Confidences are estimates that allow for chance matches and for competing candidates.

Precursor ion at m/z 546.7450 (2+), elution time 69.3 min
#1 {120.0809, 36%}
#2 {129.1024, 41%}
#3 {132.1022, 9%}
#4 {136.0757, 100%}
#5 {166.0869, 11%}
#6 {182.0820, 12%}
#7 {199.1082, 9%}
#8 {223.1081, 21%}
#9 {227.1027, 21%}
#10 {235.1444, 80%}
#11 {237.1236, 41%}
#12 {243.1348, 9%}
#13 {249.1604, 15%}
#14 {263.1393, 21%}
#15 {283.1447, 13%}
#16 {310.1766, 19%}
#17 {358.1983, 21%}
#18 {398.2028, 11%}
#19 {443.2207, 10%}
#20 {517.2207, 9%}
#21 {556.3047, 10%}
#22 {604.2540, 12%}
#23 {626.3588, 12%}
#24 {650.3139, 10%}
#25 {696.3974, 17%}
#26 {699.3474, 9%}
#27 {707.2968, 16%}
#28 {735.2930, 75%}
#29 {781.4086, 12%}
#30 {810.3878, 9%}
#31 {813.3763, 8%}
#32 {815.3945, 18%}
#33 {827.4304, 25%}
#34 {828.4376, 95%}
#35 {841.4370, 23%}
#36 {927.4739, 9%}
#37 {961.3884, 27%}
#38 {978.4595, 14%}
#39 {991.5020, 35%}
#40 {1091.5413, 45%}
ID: RNMDSMPEL
How sure: strong, 95%
Precursor mass error: +1.4 ppm
Cleavages seen: 4 of 8
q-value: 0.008
Protein: Regulator of nonsense transcripts 1 (UPF1, Q92900)
Residues: 577-585
Taxon: Homo sapiens
Measured neutral mass: 1091.475 Da
Residues whose order the peaks leave open: R1-D4, P7-E8
What each peak is: y1 (132.1022); y2-H2O (243.1348); y3 (358.1983); b4 (517.2207); b5 (604.2540); a6 (707.2968); b6 (735.2930); b8 (961.3884)

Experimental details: Sample origin: Homo sapiens. Experimental condition: material: primary tumor tissue (colon); clinical group: mucinous adenocarcinoma; extract: HLA class I peptides (W6/32 immunoprecipitation). Data were acquired on peptides that had not been treated with a protease. The instrument in this experiment was Orbitrap Ascend.